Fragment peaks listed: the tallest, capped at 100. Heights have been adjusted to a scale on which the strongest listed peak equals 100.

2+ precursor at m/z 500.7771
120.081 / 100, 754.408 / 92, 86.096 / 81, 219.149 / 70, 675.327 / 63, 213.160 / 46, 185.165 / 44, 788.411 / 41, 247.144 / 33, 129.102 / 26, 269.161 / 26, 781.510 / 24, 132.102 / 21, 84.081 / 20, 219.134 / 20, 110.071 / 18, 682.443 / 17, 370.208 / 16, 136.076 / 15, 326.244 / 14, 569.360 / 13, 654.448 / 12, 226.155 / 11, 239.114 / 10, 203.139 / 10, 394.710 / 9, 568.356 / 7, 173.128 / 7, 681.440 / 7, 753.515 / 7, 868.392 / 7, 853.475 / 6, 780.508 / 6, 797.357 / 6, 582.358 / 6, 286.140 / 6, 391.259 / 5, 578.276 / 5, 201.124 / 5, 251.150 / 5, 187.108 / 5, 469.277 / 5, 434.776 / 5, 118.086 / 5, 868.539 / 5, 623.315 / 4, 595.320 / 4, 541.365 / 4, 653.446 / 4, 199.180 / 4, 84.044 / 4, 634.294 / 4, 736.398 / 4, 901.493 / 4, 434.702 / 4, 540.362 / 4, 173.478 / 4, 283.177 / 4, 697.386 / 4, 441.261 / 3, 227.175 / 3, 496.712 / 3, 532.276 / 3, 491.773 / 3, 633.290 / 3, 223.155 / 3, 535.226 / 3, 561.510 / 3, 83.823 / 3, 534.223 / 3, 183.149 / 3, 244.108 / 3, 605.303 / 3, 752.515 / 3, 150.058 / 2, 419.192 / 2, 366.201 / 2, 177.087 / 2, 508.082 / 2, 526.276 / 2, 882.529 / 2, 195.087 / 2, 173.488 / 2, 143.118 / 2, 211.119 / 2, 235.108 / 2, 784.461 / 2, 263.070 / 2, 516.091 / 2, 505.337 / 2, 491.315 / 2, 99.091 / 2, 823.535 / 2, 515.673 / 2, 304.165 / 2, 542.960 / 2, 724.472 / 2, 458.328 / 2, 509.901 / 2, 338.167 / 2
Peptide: FVGDLVTHL
Reliability: 99%
Competing matches: none in contention
Modifications: none
Mass error: +0.7 ppm
Bond coverage: 8 of 8
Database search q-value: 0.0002
Neutral mass: 999.540 Da
Order taken from the database: none
Assignments: {"imm. F": 120.081, "y_7": 754.408, "imm. L/I": 86.096, "a_2": 219.149, "b_2": 247.144, "y_2": 269.161, "y_1": 132.102, "imm. H": 110.071, "y_3": 370.208, "int. TH": 239.114, "int. VT-28": 173.128, "y_8": 853.475, "y_5": 582.358, "int. GDL": 286.140, "int. VT": 201.124, "y_2-18": 251.150, "y_4": 469.277, "y_7-18": 736.398, "y_6": 697.386, "b_5": 532.276, "precursor-18(2+)": 491.773, "b_4": 419.192, "int. TH-28": 211.119, "b_3": 304.165}
Probable second peptide in the scan: VLLPKGWGM, 2+, precursor 500.79. Ions: y_1 150.058, b_2 213.160, b_3 326.244, y_5 578.276, y_6 675.327, y_7 788.411, y_8 901.493

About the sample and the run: The origin of the sample is Homo sapiens. Sample conditions: run type: fraction series; strain: SK-N-MC expressing HLA-A*02:01; material: cells; health: Ewing sarcoma; treatment: interferon gamma; dose: 100 IU/mL; time: 24 h; extract: HLA class I peptides (bb7.2 immunoprecipitation); fraction: 6. The workflow contained no protease digestion step. The mass spectrometer used was Orbitrap Fusion, with HCD as the fragmentation method.